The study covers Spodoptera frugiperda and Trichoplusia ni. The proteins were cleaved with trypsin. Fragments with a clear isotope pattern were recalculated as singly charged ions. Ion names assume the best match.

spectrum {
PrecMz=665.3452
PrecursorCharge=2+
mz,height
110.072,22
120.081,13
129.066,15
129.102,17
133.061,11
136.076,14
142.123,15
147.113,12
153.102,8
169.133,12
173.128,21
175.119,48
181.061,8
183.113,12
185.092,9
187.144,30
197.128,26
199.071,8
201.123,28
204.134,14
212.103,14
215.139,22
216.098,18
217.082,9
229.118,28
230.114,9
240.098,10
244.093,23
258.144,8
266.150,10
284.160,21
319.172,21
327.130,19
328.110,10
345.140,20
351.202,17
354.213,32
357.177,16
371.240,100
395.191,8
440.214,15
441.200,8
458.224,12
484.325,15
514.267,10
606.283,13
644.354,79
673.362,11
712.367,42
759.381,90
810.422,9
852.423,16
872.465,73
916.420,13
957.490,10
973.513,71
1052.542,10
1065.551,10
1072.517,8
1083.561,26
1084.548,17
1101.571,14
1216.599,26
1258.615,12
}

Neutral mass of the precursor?
1328.676 Da, from (m/z − 1.00728) × 2.

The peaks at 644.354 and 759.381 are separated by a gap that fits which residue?
Taking the difference yields 115.027, in agreement with aspartate (D), residue mass 115.027.

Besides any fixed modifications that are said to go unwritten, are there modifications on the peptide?
Yes. Reportable: carbamidomethylation on C7.

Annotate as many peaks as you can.
175.119 y1 +R; 371.240 y3 +PV; 484.325 y4 +I; 644.354 y5 +C[Carbamidomethyl]; 759.381 y6 +D; 872.465 y7 +L; 973.513 y8 +T; 1101.571 y9 +Q; 1216.599 y10 +D; 229.118 b2 +ID; 357.177 b3 +Q; 458.224 b4 +T; 354.213 y3-NH3; 1083.561 y9-H2O; 1084.548 y9-NH3; 440.214 b4-H2O; 441.200 b4-NH3; 201.123 a2; 169.133 int PV-CO; 187.144 int TL-CO; 197.128 int PV; 212.103 int QT-H2O; 215.139 int TL; 216.098 int DQ-CO; 230.114 int QT; 244.093 int DQ; 327.130 int DQT-H2O; 345.140 int DQT

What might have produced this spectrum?
* IDQTLDC[Carbamidomethyl]IPVR: near certain

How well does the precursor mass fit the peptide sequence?
Calculated m/z 665.3452 implies an error of 0.0 ppm.

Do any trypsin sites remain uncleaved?
No site was missed.